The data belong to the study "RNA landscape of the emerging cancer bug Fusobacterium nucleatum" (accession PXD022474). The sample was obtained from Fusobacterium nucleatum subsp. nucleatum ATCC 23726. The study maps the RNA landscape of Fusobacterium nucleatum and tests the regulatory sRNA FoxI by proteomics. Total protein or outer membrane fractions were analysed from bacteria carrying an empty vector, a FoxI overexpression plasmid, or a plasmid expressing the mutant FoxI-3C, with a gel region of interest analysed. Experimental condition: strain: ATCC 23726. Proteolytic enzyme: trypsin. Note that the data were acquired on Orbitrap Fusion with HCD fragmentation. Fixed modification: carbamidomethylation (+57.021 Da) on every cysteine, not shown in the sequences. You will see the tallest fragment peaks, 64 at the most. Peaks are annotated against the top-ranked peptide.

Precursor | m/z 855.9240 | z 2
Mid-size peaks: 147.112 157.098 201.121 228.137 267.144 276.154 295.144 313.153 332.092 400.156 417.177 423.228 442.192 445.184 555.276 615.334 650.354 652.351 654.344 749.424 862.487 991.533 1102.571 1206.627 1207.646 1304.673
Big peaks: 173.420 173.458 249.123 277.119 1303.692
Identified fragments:
  277.119 b2
  249.123 a2
  1303.692 y11
  650.354 y5
  423.228 y3
  1206.627 y10
  991.533 y8
  749.424 y6
  652.351 y11²⁺
  1102.571 y9-NH3
  276.154 y2
  555.276 internal PSQEL
  862.487 y7
  147.112 y1
  654.344 internal PSQELV
  442.192 internal PSQE
  313.153 internal PSQ
  228.137 internal NI
Best match: FEMPSQELVNIFEK (very high, 99%)
Modifications: none; Bond coverage: 10 of 13; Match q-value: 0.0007; Protein match: DNA polymerase III, beta subunit (dnaN, D5RFT5); Location: 132-145; Species: Fusobacterium nucleatum; Precursor neutral mass: 1709.833 Da